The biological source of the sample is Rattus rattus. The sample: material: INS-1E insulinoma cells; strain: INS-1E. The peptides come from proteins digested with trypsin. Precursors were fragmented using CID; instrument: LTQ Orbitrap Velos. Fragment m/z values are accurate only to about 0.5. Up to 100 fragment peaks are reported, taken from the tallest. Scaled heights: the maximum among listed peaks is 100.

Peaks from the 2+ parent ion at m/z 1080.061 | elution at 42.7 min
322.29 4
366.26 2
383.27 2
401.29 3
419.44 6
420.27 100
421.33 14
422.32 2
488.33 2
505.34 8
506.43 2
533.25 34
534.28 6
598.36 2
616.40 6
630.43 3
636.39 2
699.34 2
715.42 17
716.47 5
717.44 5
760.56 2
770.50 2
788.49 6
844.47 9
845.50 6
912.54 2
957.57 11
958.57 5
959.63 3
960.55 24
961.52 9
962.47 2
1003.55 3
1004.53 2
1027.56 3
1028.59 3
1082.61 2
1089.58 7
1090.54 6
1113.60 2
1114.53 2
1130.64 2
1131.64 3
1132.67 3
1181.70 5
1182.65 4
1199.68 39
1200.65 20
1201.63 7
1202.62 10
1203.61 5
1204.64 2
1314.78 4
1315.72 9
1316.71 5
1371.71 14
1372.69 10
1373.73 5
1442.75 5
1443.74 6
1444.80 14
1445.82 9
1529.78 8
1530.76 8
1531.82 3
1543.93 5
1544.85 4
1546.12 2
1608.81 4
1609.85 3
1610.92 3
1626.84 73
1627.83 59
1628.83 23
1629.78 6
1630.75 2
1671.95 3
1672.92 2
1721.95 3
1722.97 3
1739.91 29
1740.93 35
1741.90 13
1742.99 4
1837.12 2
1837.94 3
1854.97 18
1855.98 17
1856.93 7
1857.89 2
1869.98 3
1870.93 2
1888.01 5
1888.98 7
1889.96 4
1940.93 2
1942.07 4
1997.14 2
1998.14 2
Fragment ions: 401.29 = y3 +EPR, 488.33 = y4 +S, 616.40 = y5 +Q, 715.42 = y6 +V, 844.47 = y7 +E, 957.57 = y8 +L, 1199.68 = y10 +EI, 1314.78 = y11 +D, 1371.71 = y12 +G, 1442.75 = y13 +A, 1529.78 = y14 +S, 1626.84 = y15 +P, 1739.91 = y16 +L, 420.27 = b1 +(itraq8)-D, 533.25 = b2 +L, 630.43 = b3 +P, 717.44 = b4 +S, 788.49 = b5 +A, 845.50 = b6 +G, 960.55 = b7 +D, 1089.58 = b8 +E, 1202.62 = b9 +I, 1315.72 = b10 +L, 1444.80 = b11 +E, 1543.93 = b12 +V, 1671.95 = b13 +Q, 1888.01 = b15 +SE, 383.27 = y3-H2O, 598.36 = y5-H2O, 1181.70 = y10-H2O, 1608.81 = y15-H2O, 1721.95 = y16-H2O, 699.34 = b4-H2O, 770.50 = b5-H2O, 1740.93 = b14-H2O, 1869.98 = b15-H2O, 505.34 = a2, 760.56 = a5, 421.33 = b1 13C, 534.28 = b2 13C, 716.47 = y6 13C, 958.57 = y8 13C, 961.52 = b7 13C, 1200.65 = y10 13C, 1203.61 = b9 13C, 1316.71 = b10 13C, 1372.69 = y12 13C, 1443.74 = y13 13C, 1445.82 = b11 13C, 1530.76 = y14 13C, 1544.85 = b12 13C, 1627.83 = y15 13C, 1672.92 = b13 13C, 1888.98 = b15 13C
Peptide candidates:
  (itraq8)-DLPSAGDEILEVQSEPR (confidence 99%)
PTMs: an iTRAQ 8-plex tag on the N-terminus
Formula: C85[13C]7H151N24[15N]O34
Calculated mass: 2158.1060 Da
Share of listed intensity explained: 77%
Backbone bonds with an ion: 15 of 16
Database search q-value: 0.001
Protein match: Translation initiation factor IF-2, mitochondrial (Mtif2, A0ABZ3NN93)
Location: 426-442
Measured neutral mass: 2158.107 Da